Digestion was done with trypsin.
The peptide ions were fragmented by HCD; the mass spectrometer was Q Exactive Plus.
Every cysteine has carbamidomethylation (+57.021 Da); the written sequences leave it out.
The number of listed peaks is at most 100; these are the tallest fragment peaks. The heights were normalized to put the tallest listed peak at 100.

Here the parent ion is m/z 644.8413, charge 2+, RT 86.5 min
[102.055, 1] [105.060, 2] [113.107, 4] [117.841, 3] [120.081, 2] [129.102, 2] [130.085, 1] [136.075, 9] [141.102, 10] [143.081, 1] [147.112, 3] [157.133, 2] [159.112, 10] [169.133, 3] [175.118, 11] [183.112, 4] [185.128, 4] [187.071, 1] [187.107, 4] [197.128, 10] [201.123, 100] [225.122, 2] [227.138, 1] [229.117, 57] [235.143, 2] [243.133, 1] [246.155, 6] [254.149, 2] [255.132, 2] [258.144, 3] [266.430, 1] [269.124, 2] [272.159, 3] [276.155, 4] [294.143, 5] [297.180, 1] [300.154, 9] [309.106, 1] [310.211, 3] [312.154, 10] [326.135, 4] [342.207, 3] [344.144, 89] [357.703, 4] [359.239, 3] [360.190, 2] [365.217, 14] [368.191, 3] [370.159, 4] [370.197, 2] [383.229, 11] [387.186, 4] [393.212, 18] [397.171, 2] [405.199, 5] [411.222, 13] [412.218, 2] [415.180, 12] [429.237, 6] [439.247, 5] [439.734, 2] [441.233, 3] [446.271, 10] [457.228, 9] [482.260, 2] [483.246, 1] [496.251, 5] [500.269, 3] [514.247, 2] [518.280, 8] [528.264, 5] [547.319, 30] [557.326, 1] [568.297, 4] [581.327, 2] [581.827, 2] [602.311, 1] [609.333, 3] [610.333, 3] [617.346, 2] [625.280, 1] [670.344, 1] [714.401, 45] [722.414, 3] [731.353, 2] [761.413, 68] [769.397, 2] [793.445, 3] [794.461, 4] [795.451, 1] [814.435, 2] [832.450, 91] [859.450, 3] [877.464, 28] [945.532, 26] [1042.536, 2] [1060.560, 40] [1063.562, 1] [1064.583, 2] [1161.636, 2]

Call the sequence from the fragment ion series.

The precursor ion (m/z 644.8413, charge 2+) has a neutral mass of 1287.668 Da.

y ions read from the C-terminal end; the starting point is water plus a proton (19.018):
y1 175.118: +156.100 = R
y2 246.155: +71.037 = A
y3 359.239: +113.084 = L/I
y4 446.271: +87.032 = S
y5 547.319: +101.048 = T
y7 761.413: +214.094 = a gap (could be D + V, in either order)
y8 832.450: +71.037 = A
y9 945.532: +113.082 = L/I
y10 1060.560: +115.028 = D
Taking the last y ion from MH+ leaves 228.12 = a gap (could be D + L/I, or E + V, in either order)

b series | from N-terminus | start H+ (1.007):
b2 229.117: +228.110 = a gap (could be D + L/I, or E + V, or M + P, in either order)
b3 344.144: +115.027 = D
b4 457.228: +113.084 = L/I
b5 528.264: +71.036 = A

Putting the steps together: <gap 228.110>DLA<gap 214.094>TSLAR. This is not a full sequence. L stands for leucine or isoleucine, which have the same mass.

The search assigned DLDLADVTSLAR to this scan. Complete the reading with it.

DL accounts for the 228.110 gap (calc. 228.111).
DV accounts for the 214.094 gap (calc. 214.095).
Peptide mass: 1287.667 Da (calculated).

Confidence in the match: confident
Fragment ions: 175.118 is y1, 246.155 is y2, 359.239 is y3, 446.271 is y4, 547.319 is y5, 761.413 is y7, 832.450 is y8, 945.532 is y9, 1060.560 is y10, 229.117 is b2, 344.144 is b3, 457.228 is b4, 528.264 is b5, 814.435 is y8-H2O, 326.135 is b3-H2O, 625.280 is b6-H2O, 201.123 is a2, 500.269 is a5, 157.133 is internal-LA-CO, 185.128 is internal-LA, 187.071 is internal-AD, 254.149 is internal-SLA-H2O, 272.159 is internal-SLA, 300.154 is internal-DLA, 387.186 is internal-ADVT, 415.180 is internal-DLAD